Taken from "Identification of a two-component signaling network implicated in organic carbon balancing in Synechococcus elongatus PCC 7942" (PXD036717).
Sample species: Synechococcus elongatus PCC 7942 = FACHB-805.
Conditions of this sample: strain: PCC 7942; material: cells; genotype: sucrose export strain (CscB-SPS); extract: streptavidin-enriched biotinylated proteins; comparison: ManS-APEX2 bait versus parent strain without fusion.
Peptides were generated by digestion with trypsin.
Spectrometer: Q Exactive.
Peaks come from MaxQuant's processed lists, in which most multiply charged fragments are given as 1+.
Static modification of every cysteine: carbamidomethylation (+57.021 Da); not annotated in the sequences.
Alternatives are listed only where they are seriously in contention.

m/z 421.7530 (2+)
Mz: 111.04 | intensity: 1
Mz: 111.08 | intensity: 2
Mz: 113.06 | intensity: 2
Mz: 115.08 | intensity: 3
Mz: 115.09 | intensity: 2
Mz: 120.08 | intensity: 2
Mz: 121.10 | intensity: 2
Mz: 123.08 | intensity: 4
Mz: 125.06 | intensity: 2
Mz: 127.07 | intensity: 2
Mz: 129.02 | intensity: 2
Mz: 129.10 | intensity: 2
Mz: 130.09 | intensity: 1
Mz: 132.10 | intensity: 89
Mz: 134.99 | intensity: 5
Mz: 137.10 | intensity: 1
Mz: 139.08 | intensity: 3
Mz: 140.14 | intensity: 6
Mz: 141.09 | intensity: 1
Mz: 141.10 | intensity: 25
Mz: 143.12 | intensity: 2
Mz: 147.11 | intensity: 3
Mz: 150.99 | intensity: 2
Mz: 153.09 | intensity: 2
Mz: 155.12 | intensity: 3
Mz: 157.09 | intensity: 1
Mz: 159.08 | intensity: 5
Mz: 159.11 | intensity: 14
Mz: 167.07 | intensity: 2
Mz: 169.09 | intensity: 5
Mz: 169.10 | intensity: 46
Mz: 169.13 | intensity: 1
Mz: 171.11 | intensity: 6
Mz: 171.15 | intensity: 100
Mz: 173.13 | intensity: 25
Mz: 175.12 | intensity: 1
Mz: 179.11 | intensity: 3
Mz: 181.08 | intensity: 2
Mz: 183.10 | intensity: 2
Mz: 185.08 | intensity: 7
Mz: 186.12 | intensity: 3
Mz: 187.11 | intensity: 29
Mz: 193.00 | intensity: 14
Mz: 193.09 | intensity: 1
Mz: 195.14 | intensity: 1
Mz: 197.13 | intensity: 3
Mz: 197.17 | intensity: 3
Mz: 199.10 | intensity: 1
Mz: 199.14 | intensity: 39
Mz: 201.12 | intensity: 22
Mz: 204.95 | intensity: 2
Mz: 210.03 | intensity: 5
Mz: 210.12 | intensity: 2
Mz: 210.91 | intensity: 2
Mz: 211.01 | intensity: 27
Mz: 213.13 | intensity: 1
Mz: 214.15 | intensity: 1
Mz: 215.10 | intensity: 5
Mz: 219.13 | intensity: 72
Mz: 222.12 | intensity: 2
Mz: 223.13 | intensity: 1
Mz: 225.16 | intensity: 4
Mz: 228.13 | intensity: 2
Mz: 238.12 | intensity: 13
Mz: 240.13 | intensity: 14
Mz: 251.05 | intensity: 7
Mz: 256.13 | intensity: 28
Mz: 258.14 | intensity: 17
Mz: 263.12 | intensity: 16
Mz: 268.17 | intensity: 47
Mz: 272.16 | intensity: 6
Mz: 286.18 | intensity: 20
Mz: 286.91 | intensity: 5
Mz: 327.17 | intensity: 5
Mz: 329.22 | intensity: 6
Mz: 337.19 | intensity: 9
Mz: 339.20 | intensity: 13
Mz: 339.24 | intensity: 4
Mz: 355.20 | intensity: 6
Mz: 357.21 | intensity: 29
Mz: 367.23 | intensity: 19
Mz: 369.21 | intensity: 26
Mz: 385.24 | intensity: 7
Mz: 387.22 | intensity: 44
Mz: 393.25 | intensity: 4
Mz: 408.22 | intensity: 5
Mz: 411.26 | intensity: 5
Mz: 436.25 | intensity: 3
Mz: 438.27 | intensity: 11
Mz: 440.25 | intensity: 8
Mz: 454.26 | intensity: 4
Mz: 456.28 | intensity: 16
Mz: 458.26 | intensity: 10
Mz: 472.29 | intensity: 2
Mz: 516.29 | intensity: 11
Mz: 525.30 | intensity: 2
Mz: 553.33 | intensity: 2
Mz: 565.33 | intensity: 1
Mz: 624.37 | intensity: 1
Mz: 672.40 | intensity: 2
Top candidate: VVSVAPASL [99%]
Calculated mass: 841.4909 Da; Precursor error: +0.6 ppm; Matched intensity: 74%; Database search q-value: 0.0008; Measured neutral mass: 841.491 Da; Order taken from the database: none
Peak annotations:
132.10	y1
141.10	internal AP-CO
143.12	internal VA-CO
159.08	internal AS
159.11	internal VS-CO
169.10	internal AP
171.11	internal VA
171.15	a2
187.11	internal VS
199.14	b2
201.12	y2-H2O
219.13	y2
238.12	internal PAS-H2O
240.13	internal APA
256.13	internal PAS
258.14	internal SVA
268.17	b3-H2O
272.16	y3-H2O
286.18	b3
327.17	internal APAS
339.20	internal VAPA
355.20	internal SVAP
357.21	internal VSVA
367.23	b4-H2O
369.21	y4-H2O
385.24	b4
387.22	y4
438.27	b5-H2O
440.25	y5-H2O
456.28	b5
458.26	y5
553.33	b6
624.37	b7